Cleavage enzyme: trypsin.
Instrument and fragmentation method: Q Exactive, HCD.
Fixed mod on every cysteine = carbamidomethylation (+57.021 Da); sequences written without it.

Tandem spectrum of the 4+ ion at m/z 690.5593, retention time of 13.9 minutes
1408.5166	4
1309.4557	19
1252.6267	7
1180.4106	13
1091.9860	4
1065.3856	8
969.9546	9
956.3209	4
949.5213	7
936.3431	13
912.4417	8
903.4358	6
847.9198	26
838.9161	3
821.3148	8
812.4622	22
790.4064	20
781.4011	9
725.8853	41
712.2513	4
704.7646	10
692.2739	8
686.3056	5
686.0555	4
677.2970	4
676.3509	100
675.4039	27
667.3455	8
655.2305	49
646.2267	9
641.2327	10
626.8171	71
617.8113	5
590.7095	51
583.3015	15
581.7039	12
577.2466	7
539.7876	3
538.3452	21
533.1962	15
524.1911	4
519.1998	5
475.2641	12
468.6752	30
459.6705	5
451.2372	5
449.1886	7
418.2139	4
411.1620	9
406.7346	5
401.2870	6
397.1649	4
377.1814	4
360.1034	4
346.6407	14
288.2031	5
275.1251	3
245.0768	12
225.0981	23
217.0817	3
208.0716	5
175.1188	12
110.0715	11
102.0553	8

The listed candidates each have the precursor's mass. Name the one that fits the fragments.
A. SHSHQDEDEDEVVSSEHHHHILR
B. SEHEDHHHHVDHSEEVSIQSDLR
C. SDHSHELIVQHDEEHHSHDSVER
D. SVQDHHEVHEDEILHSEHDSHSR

SHSHQDEDEDEVVSSEHHHHILR, candidate A. Matching b and y ions: 39 for A, 3 for B, 1 for C and 1 for D.

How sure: secure, 99%
Peak labels:
y11++ 676.35
y10++ 626.82
b10++ 590.71
b11++ 655.23
y12++ 725.89
b8++ 468.68
y5 675.40
y14++ 847.92
b2 225.10
y6 812.46
y4 538.35
y13++ 790.41
b11 1309.46
b9++ 533.20
y9++ 583.30
b6++ 346.64
b10 1180.41
b8 936.34
y7++ 475.26
y1 175.12
int. DE 245.08
b10-H2O++ 581.70
immonium H 110.07
b12++ 704.76
y16++ 969.95
y13-H2O++ 781.40
b7++ 411.16
b11-H2O++ 646.23
y15++ 912.44
y11-H2O++ 667.35
b9 1065.39
immonium E 102.06
b6 692.27
b7 821.31
b4 449.19
y7 949.52
b5 577.25
y10 1252.63
y15-H2O++ 903.44
y3 401.29
b8-H2O++ 459.67
y6++ 406.73
y10-H2O++ 617.81
y2 288.20
y11+++ 451.24
prec-NH3++++ 686.31
b12 1408.52
y18++ 1091.99
b9-H2O++ 524.19
y10+++ 418.21
int. DED 360.10
prec-H2O++++ 686.06
y8++ 539.79
int. HH 275.13
int. SE 217.08
y14-H2O++ 838.92